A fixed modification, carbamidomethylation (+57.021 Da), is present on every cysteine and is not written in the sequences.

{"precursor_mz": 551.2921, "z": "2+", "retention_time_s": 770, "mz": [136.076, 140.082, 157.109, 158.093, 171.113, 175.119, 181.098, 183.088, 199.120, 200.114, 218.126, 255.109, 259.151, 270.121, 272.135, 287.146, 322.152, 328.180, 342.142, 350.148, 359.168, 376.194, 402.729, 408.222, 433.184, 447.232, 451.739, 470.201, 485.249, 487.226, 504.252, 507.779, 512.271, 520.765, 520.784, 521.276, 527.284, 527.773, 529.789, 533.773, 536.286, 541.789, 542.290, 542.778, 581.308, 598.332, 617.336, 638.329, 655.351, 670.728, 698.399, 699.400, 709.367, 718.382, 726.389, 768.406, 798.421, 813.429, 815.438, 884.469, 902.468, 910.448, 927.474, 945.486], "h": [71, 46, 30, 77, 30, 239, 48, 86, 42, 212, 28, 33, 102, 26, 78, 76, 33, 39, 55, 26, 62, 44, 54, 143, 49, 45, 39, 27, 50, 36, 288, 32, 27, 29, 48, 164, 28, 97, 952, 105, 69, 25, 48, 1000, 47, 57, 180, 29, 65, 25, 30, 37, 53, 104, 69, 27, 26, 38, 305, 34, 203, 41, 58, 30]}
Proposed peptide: (+43.01)-RSPTLGASNR (99%)
Calculated mass: 1100.5687 Da; Bond coverage: 9 of 9; Taxon: Homo sapiens; Order taken from the database: none
Ions assigned: 157.109 y1-H2O, 158.093 y1-NH3, 171.113 internal-LG, 175.119 y1, 200.114 b1, 259.151 a2, 270.121 b2-NH3, 272.135 y2-NH3, 287.146 b2, 328.180 b6^2, 359.168 y3-NH3, 376.194 y3, 408.222 y8^2, 447.232 y4, 451.739 y9^2, 485.249 b4, 487.226 y5-NH3, 504.252 y5, 527.284 internal-PTLGAS, 542.290 precursor-H2O^2, 542.778 precursor-NH3^2, 581.308 b5-NH3, 598.332 b5, 617.336 y6, 638.329 b6-NH3, 655.351 b6, 698.399 a7, 709.367 b7-NH3, 718.382 y7, 726.389 b7, 813.429 b8, 815.438 y8, 902.468 y9

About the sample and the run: This sample is of Homo sapiens origin. Sample conditions: clinical group: histologically normal; time: adult; material: monocytes; extract: basic reversed-phase peptide fractionation; method: basic reversed-phase fractionation, LTQ Orbitrap Elite; fraction: 13. Enzyme used for proteolysis: trypsin. Dissociation method: HCD.